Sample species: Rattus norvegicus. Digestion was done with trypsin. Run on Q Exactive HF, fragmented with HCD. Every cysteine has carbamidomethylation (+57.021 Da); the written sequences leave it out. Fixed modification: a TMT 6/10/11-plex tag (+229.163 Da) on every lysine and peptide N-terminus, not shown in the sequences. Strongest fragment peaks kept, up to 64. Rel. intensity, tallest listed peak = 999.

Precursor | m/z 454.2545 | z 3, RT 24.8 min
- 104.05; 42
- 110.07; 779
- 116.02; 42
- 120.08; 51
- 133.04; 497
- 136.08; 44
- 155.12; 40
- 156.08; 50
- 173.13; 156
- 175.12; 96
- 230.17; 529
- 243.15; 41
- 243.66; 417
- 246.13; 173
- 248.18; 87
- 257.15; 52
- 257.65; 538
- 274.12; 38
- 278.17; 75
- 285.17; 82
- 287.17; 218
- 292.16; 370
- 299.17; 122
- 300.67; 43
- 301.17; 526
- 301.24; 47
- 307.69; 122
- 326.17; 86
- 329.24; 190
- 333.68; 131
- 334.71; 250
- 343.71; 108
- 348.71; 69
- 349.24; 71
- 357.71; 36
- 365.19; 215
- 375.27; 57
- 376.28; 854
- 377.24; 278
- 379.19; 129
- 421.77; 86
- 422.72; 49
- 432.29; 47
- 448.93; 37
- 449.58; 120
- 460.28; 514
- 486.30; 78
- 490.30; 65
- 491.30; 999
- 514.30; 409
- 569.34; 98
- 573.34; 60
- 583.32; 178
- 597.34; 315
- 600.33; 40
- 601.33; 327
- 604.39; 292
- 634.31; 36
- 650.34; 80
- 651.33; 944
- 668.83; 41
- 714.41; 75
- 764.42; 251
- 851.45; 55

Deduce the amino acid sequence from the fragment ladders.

The 3+ precursor at m/z 454.2545 corresponds to a neutral mass of 1359.742 Da.

y series read C-terminus first; origin at water plus a proton (19.018):
y1 376.28: +357.26 = K(+229.16)
y2 491.30: +115.02 = D
y3 604.39: +113.09 = L/I
y4 764.42: +160.03 = C(+57.02)
What remains between the final y ion and the whole peptide (MH+)? 596.33 = a gap that this step does not resolve

b series, read from the N-terminus, beginning at a proton (1.007):
b1 329.24: +328.23 = V with the terminal +229.16
b2 460.28: +131.04 = M
b3 597.34: +137.06 = H

The match is the peptide VMHCLDK. Its calculated mass is 1359.741 Da. The masses do not tell L from I, so that choice is not read from the ladders.

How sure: secure
What each peak is:
491.30,y2
376.28,y1
110.07,imm. H
230.17,whole tag
460.28,b2
133.04,imm. C(cam)
597.34,b3
604.39,y3
764.42,y4
329.24,b1
379.19,b4²⁺
299.17,b3²⁺
569.34,a3
301.24,a1
432.29,a2
104.05,imm. M